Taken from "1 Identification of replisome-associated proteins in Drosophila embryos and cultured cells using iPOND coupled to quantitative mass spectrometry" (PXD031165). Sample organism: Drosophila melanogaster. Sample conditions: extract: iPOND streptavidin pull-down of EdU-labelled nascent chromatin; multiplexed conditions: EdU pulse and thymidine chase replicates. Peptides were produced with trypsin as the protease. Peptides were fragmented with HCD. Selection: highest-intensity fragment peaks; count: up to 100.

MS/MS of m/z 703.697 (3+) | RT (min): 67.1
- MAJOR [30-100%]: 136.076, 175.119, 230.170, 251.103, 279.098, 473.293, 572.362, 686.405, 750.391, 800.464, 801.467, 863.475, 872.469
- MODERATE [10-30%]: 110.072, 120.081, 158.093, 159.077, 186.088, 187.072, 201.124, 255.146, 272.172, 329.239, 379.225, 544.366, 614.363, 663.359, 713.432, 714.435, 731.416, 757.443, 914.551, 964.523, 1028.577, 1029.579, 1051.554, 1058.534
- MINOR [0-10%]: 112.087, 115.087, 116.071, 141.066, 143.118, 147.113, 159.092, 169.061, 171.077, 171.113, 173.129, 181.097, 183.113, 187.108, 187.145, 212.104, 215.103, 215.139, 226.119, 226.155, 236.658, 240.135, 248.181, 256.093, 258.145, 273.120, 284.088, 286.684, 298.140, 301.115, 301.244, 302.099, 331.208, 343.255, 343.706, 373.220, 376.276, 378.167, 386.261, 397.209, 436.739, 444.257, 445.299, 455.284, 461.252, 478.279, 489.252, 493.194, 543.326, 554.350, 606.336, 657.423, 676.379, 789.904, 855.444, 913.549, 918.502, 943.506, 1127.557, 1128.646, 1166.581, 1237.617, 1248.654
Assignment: (+229.16)-VGSVNADADSTLSGQFGVR, probability 0.99
Modifications: a TMT 6/10/11-plex tag on the N-terminus; Molecular formula: C86[13C]4H146N25[15N]O32; Theoretical neutral mass: 2108.0701 Da; Share of listed intensity explained: 46%; Backbone bonds with an ion: 17 of 18; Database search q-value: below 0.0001; From protein: Protein disulfide-isomerase A6 homolog (CaBP1, Q9V438); Location: 78-96; Organism: Drosophila melanogaster; Observed mass: 2108.069 Da; Order not shown by the fragments: G17-V18
Labelled peaks: [(112.087, "Imm-R-NH3"), (120.081, "Imm-F"), (158.093, "y1-NH3"), (175.119, "y1"), (230.170, "whole tag"), (240.135, "internal LSG-H2O"), (258.145, "internal LSG"), (273.120, "internal SGQ"), (301.115, "internal NAD"), (301.244, "a1"), (302.099, "internal DAD"), (329.239, "b1"), (331.208, "y3"), (386.261, "b2"), (445.299, "a3"), (455.284, "b3-H2O"), (461.252, "y4-NH3"), (473.293, "b3"), (478.279, "y4"), (544.366, "a4"), (554.350, "b4-H2O"), (572.362, "b4"), (606.336, "y5"), (663.359, "y6"), (686.405, "b5"), (750.391, "y7"), (757.443, "b6"), (855.444, "b7-NH3"), (863.475, "y8"), (872.469, "b7"), (943.506, "b8"), (964.523, "y9"), (1051.554, "y10"), (1058.534, "b9"), (1127.557, "b10-H2O"), (1166.581, "y11"), (1237.617, "y12")]